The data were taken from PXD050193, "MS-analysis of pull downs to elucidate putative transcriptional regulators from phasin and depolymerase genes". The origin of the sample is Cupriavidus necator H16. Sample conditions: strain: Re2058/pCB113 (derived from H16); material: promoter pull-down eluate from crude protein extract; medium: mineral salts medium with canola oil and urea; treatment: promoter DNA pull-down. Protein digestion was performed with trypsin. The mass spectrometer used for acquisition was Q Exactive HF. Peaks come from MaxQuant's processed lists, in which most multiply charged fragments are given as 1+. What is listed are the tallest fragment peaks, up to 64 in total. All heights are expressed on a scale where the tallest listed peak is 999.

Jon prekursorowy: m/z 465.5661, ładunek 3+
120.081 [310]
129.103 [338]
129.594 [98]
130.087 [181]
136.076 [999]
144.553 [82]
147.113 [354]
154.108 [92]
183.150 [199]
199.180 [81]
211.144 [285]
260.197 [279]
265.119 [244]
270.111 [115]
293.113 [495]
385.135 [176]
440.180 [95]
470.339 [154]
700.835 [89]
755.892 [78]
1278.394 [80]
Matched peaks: 147.113: y1 +K, 260.197: y2 +I, 293.113: b2 +YE, 440.180: b3 +F, 129.103: y1-H2O, 130.087: y1-NH3, 265.119: a2, 183.150: PI-CO internal, 211.144: PI internal, 385.135: PGDD internal, 120.081: F immonium, 136.076: Y immonium
Ranked matches:
  YEFPGDDTPIIK - fairly confident, 90%
Modifications: none | Calculated monoisotopic mass: 1393.6765 Da | Error: -0.1 ppm | Cleavages seen: 4 of 11 | From protein: Elongation factor Tu (tuf1, Q0K5Z9) | Position in protein: 161-172 | Precursor neutral mass: 1393.676 Da | Residues whose order the peaks leave open: Y1-E2, P4-I10